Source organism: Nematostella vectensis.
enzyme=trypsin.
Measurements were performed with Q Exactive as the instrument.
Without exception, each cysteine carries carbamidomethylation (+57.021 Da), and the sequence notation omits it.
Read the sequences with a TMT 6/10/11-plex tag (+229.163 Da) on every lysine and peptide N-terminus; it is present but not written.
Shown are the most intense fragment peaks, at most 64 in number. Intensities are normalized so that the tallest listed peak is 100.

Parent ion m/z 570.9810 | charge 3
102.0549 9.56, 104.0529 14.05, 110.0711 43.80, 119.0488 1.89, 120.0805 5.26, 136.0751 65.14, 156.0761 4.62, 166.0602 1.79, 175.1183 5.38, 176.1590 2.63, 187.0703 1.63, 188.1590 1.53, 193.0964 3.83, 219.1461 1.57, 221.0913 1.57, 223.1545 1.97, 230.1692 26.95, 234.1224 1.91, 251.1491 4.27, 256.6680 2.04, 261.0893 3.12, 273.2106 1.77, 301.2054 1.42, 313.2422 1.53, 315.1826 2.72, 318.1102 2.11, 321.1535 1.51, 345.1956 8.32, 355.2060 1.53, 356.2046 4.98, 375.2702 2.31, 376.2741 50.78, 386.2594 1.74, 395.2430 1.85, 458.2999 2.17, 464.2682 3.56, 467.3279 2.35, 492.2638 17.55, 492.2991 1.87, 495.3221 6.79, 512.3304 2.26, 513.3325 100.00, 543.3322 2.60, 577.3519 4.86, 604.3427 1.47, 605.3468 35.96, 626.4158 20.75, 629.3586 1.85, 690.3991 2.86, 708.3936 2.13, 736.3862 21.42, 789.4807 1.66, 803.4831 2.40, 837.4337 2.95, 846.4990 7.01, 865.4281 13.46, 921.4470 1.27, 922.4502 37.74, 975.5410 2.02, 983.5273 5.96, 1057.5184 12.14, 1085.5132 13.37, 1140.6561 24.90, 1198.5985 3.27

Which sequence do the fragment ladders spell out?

Given a precursor m/z of 570.9810 and a charge of 3+, the neutral mass equals 1709.921 Da.

y series, C-terminal end first, starting from the mass of water plus a proton (19.018):
y1 376.2741: +357.2563 = K(+229.16)
y2 513.3325: +137.0584 = H
y3 626.4158: +113.0833 = L/I
y4 789.4807: +163.0649 = Y
y5 846.4990: +57.0183 = G
y6 975.5410: +129.0420 = E
The last y ion falls 735.39 short of MH+, which corresponds to an unread stretch

b series from the N-terminal end, starting value H+ (1.007):
b1 345.1956: +344.1883 = D with the terminal +229.16
b2 492.2638: +147.0682 = F
b3 605.3468: +113.0830 = L/I
b4 736.3862: +131.0394 = M
b5 865.4281: +129.0419 = E
b6 922.4502: +57.0221 = G
b7 1085.5132: +163.0630 = Y
b8 1198.5985: +113.0853 = L/I
The whole peptide (MH+ - H2O) lies 494.32 above the last b ion, matching possibly H + K(+229.16) (order not shown)

It matches DFLMEGYLHK, which is 1709.922 Da by calculation. These steps cannot tell L from I.

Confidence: near certain, 99%
Annotation: {"513.3325": "y2", "136.0751": "imm. Y", "376.2741": "y1", "110.0711": "imm. H", "922.4502": "b6", "605.3468": "b3", "230.1692": "whole tag", "736.3862": "b4", "626.4158": "y3", "492.2638": "b2", "104.0529": "imm. M", "865.4281": "b5", "1085.5132": "b7", "1057.5184": "a7", "102.0549": "imm. E", "345.1956": "b1", "846.4990": "y5", "495.3221": "y2-H2O", "120.0805": "imm. F", "577.3519": "a3", "251.1491": "int(LH)", "193.0964": "int(GY-CO)", "464.2682": "a2", "1198.5985": "b8", "261.0893": "int(ME)", "837.4337": "a5", "708.3936": "a4", "318.1102": "int(MEG)", "975.5410": "y6", "223.1545": "int(LH-CO)", "395.2430": "y4^2+", "789.4807": "y4", "187.0703": "int(EG)", "221.0913": "int(GY)"}